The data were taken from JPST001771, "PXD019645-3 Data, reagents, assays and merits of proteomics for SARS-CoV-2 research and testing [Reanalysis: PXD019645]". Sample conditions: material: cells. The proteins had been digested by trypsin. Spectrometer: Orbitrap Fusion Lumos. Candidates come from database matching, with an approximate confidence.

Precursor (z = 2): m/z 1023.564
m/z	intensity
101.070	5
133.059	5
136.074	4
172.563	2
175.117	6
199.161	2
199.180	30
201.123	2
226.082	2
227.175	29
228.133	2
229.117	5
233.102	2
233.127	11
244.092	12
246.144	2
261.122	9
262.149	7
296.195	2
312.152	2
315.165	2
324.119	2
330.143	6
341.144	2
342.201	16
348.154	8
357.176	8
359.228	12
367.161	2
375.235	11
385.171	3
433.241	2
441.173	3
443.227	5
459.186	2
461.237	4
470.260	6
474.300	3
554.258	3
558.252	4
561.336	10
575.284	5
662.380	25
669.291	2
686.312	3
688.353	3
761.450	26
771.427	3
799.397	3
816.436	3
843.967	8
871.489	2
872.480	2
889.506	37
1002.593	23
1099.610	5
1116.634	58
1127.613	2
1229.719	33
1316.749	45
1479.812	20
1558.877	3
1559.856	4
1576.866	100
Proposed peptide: ILDQPYSLNLQVTSVLSR (confidence 0.99)
Mods: none | Formula: C91H152N24O29 | Theoretical neutral mass: 2045.1157 Da | Share of listed intensity explained: 88% | Bonds covered: 16 of 17 | Precursor neutral mass: 2045.113 Da
Peaks accounted for:
101.070	5	imm. Q
133.059	5	none
136.074	4	imm. Y
172.563	2	none
175.117	6	y1
199.161	2	none
199.180	30	a2
201.123	2	int(SL)
226.082	2	none
227.175	29	b2
228.133	2	int(LN)
229.117	5	int(LD)
233.102	2	none
233.127	11	int(PY-CO)
244.092	12	int(DQ)
246.144	2	none
261.122	9	int(PY)
262.149	7	y2
296.195	2	none
312.152	2	none
315.165	2	int(SLN)
324.119	2	none
330.143	6	int(PYS-H2O)
341.144	2	int(DQP)
342.201	16	b3
348.154	8	int(PYS)
357.176	8	int(LDQ)
359.228	12	none
367.161	2	none
375.235	11	y3
385.171	3	none
433.241	2	none
441.173	3	none
443.227	5	none
459.186	2	none
461.237	4	int(PYSL)
470.260	6	b4
474.300	3	y4
554.258	3	none
558.252	4	none
561.336	10	y5
575.284	5	int(PYSLN)
662.380	25	y6
669.291	2	none
686.312	3	none
688.353	3	none
761.450	26	y7
771.427	3	none
799.397	3	b7-H2O
816.436	3	none
843.967	8	y15-H2O²⁺
871.489	2	y8-H2O
872.480	2	y8-NH3
889.506	37	y8
1002.593	23	y9
1099.610	5	y10-NH3
1116.634	58	y10
1127.613	2	none
1229.719	33	y11
1316.749	45	y12
1479.812	20	y13
1558.877	3	none
1559.856	4	none
1576.866	100	y14